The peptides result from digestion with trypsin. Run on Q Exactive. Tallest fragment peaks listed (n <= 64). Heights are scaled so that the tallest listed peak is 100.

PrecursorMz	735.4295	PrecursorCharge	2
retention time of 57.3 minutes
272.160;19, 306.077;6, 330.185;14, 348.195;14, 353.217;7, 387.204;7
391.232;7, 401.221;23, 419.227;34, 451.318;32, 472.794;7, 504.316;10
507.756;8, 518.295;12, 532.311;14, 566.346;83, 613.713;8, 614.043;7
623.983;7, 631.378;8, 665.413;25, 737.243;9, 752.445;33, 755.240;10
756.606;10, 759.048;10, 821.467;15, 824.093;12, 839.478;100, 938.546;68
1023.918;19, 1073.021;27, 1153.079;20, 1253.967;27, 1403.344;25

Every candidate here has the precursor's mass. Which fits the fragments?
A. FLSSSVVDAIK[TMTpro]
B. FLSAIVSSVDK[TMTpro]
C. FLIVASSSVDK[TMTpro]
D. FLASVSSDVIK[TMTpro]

Option B: FLSAIVSSVDK[TMTpro]. Matches among the b and y ions: 2 for A, 10 for B, 6 for C and 3 for D.

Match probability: 0.99
Matched peaks:
839.48: y5
566.35: y2
938.55: y6
419.23: b4
752.45: y4
451.32: y1
665.41: y3
401.22: b4-H2O
272.16: internal LSA
821.47: y5-H2O
348.20: b3
532.31: b5
504.32: a5
631.38: b6
391.23: a4